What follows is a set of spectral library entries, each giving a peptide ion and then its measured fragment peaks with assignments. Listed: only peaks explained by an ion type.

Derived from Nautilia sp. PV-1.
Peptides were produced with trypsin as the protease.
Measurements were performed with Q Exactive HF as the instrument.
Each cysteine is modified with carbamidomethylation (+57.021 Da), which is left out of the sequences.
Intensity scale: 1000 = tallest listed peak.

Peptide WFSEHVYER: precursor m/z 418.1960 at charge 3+
110.072 / 747 "imm H"
120.081 / 621 "imm F"
136.076 / 395 "imm Y"
159.092 / 888 "imm W"
175.119 / 549 "y1"
304.162 / 111 "y2"
352.179 / 874 "y5(2+)"
407.696 / 89 "y6-H2O(2+)"
460.217 / 381 "y7(2+)"
467.224 / 921 "y3"
533.750 / 292 "y8(2+)"
534.252 / 360 "y8(2+) M+1"
566.293 / 1000 "y4"
703.353 / 379 "y5"
832.395 / 97 "y6"
Assignment confidence: confident